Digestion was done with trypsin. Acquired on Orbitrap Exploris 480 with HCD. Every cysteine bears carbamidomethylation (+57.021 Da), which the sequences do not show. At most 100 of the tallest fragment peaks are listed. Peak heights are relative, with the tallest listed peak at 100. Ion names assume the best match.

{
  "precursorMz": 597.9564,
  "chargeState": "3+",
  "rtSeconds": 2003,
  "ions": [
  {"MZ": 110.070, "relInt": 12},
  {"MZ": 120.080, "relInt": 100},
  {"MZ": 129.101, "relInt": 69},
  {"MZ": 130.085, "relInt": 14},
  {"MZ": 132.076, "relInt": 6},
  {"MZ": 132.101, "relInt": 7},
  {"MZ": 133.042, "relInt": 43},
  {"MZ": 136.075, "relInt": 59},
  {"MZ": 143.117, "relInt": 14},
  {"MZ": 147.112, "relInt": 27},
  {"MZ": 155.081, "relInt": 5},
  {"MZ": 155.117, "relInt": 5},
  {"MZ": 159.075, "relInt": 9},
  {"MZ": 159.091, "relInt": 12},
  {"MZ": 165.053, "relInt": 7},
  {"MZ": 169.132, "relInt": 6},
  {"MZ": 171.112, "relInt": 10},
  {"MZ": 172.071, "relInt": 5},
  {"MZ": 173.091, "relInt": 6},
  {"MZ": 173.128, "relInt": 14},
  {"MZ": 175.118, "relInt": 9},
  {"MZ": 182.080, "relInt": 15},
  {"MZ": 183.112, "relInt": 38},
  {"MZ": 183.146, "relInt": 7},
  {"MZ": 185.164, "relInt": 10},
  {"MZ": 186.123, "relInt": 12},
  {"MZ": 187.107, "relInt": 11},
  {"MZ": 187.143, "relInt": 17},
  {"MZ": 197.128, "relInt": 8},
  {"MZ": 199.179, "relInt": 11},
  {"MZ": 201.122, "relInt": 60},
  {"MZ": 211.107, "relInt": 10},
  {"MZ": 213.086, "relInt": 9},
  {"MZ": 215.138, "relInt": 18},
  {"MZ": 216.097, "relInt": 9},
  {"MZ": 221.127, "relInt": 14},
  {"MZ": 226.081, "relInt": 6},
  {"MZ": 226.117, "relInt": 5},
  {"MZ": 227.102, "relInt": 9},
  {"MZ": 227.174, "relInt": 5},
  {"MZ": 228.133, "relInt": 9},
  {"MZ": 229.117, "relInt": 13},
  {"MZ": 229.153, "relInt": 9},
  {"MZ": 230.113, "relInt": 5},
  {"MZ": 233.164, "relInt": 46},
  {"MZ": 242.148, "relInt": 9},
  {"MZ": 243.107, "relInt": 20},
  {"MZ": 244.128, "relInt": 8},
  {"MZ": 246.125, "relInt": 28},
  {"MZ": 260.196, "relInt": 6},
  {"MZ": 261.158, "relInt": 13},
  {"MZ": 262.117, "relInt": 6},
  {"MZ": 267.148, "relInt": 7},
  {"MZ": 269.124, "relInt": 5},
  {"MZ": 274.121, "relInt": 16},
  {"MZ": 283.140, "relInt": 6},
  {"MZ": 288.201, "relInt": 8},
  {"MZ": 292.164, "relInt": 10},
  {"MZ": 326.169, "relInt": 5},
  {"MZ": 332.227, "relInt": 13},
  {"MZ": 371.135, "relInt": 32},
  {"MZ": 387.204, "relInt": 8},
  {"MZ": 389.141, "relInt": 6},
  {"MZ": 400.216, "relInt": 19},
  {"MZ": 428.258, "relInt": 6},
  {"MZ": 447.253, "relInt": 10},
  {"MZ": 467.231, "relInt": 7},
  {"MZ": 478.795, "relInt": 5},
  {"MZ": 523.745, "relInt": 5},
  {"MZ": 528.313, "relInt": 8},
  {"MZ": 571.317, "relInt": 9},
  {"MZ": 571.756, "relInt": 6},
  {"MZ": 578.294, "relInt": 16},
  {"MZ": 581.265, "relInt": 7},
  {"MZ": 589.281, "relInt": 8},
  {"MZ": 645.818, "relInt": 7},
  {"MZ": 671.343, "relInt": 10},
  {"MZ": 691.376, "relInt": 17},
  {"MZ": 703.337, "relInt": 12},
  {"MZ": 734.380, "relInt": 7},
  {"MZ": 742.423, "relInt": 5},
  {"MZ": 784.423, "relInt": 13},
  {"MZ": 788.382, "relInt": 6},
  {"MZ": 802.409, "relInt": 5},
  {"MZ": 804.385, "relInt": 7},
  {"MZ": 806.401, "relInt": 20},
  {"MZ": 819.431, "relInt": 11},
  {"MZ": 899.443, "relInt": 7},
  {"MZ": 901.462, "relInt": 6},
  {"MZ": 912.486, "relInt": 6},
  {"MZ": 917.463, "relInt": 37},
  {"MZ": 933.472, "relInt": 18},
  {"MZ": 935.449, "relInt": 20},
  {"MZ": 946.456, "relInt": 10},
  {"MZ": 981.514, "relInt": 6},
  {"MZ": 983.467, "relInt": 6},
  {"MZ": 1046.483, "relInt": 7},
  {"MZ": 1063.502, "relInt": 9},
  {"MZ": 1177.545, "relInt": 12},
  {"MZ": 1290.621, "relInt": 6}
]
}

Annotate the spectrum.
129.101 y1-H2O, 130.085 y1-NH3, 133.042 Imm-C(cam), 147.112 y1, 201.122 a2, 211.107 b2-H2O, 229.117 b2, 332.227 y3, 371.135 b3-H2O, 387.204 int(CLL), 447.253 y4, 523.745 y9-NH3 2+, 578.294 y5, 589.281 y10 2+, 645.818 y11 2+, 691.376 y6, 806.401 y7, 935.449 y8, 1046.483 y9-NH3, 1063.502 y9, 1177.545 y10, 1290.621 y11

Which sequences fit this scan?
EVCLLNQEDIMDGKK [near certain]

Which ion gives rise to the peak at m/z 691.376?
The peak at m/z 691.376 comes from y6, that is, the last 6 residues (IMDGKK), charge 1+.